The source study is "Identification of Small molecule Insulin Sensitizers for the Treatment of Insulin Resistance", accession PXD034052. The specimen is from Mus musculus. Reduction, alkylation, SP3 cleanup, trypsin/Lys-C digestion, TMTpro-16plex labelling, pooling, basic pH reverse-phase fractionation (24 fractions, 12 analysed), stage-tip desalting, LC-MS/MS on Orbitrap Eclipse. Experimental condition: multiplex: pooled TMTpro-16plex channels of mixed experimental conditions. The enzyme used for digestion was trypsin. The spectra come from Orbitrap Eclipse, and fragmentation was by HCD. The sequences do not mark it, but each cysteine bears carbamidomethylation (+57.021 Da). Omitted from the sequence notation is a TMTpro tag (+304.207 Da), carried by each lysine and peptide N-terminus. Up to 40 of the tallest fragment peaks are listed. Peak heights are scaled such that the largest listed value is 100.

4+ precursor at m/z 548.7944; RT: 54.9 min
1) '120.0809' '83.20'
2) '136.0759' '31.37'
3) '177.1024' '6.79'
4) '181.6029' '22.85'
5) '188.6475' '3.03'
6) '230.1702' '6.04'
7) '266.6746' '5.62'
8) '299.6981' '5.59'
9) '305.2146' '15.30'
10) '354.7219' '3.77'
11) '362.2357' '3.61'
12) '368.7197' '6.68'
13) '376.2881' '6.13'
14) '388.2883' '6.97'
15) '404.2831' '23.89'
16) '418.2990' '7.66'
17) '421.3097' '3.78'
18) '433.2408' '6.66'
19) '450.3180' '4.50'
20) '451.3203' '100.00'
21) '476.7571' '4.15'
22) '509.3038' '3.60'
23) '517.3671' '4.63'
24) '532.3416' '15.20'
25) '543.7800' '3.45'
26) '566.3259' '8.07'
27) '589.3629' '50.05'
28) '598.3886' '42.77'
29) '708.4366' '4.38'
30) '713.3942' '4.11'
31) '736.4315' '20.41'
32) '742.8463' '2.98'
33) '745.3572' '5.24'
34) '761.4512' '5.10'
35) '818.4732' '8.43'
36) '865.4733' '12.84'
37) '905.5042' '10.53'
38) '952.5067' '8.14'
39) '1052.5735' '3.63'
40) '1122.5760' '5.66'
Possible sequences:
* VQGFESSTFSGYFK (confidence 99%)
Modifications: only the fixed ones; Matched intensity: 78%; Bonds covered: 12 of 13; Taxon: Mus musculus; Precursor neutral mass: 2191.148 Da; Specificity: one end was not made by the enzyme
Peak labels: 451.3203 = y1, 598.3886 = y2, 299.6981 = y2(2+), 761.4512 = y3, 818.4732 = y4, 905.5042 = y5, 1052.5735 = y6, 404.2831 = b1, 532.3416 = b2, 589.3629 = b3, 736.4315 = b4, 865.4733 = b5, 952.5067 = b6, 1122.5760 = b8-H2O, 376.2881 = a1, 708.4366 = a4, 120.0809 = imm. F, 136.0759 = imm. Y, 305.2146 = tag ion